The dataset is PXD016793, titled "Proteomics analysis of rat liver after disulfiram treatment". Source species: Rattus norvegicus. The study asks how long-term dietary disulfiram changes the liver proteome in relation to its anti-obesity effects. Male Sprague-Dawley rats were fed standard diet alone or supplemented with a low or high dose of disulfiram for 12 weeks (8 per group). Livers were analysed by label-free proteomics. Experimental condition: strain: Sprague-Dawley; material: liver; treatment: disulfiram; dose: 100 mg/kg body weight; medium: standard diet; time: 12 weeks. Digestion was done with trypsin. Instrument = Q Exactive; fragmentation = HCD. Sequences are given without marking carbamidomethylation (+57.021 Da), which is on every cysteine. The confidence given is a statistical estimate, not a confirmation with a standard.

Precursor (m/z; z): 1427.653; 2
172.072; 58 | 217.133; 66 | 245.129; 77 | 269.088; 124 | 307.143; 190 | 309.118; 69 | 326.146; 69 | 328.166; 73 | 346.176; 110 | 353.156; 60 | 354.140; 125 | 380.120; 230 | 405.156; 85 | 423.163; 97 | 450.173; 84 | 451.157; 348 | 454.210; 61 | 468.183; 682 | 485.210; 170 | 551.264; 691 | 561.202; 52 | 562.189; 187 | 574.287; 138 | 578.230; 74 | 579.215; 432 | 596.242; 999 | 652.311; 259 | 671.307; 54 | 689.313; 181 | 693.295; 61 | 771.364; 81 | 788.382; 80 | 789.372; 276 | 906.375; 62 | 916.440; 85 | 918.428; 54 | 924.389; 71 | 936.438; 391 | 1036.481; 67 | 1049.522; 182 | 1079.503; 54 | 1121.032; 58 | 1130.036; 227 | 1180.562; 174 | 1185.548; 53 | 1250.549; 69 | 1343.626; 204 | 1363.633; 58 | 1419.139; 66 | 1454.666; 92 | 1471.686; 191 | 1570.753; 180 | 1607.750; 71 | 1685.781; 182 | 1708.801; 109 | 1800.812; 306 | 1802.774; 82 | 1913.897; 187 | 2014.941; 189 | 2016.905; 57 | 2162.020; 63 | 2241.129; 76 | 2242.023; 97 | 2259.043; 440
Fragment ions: 307.143 is y2 +CK, 454.210 is y3 +F, 551.264 is y4 +P, 652.311 is y5 +T, 789.372 is y6 +H, 936.438 is y7 +F, 1049.522 is y8 +I, 1180.562 is y9 +M, 1343.626 is y10 +Y, 1471.686 is y11 +Q, 1570.753 is y12 +V, 1685.781 is y13 +D, 1800.812 is y14 +D, 1913.897 is y15 +L, 2014.941 is y16 +T, 2162.020 is y17 +F, 2259.043 is y18 +P, 1130.036 is y18^2, 354.140 is b4, 468.183 is b5 +N, 596.242 is b6 +Q, 693.295 is b7 +P, 771.364 is y6-H2O, 918.428 is y7-H2O, 1454.666 is y11-NH3, 2242.023 is y18-NH3, 1121.032 is y18-H2O^2, 1185.548 is y19-NH3^2, 1363.633 is y23-NH3^2, 450.173 is b5-H2O, 451.157 is b5-NH3, 578.230 is b6-H2O, 579.215 is b6-NH3, 924.389 is b9-NH3, 1036.481 is b10-H2O, 326.146 is a4, 1419.139 is precursor-NH3^2, 172.072 is int(GN), 217.133 is int(PF-CO), 245.129 is int(PF), 328.166 is int(PFT-H2O), 346.176 is int(PFT), 405.156 is int(PFC), 574.287 is int(PFTLD), 689.313 is int(PFTLDD)
Matches:
* [Gln->pyro-Glu]-QAGNNQPFTLDDVQYMIFHTPFCK | 0.99
Modified residues: cyclisation to pyroglutamate on the N-terminus
Calculated monoisotopic mass: 2853.2891 Da
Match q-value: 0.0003
Protein: Hydroxymethylglutaryl-CoA synthase, mitochondrial (Hmgcs2, P22791)
Protein positions: 283-306
Species: Rattus norvegicus
Measured neutral mass: 2853.291 Da
Order not fixed by the main ion series: Q1-N4, C23-K24